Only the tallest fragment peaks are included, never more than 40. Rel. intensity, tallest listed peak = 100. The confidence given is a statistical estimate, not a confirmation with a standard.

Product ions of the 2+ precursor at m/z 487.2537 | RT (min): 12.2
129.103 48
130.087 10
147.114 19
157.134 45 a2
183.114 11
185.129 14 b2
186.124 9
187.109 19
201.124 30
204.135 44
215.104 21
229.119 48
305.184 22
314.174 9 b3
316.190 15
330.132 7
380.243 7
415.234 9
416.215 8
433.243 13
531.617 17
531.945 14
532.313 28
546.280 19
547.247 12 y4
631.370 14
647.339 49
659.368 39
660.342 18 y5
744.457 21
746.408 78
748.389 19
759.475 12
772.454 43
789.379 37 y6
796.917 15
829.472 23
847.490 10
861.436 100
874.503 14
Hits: {"AIELEENR": "90%"}
Mods: none | Chemical formula: C40H68N12O16 | From protein: Serine hydroxymethyltransferase (glyA, A0A8S0W6D0) | Residues: 18-25 | Organism: Acididesulfobacillus acetoxydans

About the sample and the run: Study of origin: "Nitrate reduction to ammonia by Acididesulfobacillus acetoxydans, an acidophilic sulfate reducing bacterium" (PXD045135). Source organism: Acididesulfobacillus acetoxydans. Conditions of this sample: strain: DSM 29876; material: cells; medium: anoxic basal medium with glycerol and yeast extract; time: mid-exponential phase; treatment: sulfate as electron acceptor (20 mM sulfate). The sample was digested using trypsin. Data were collected with HCD fragmentation on Orbitrap Exploris 480.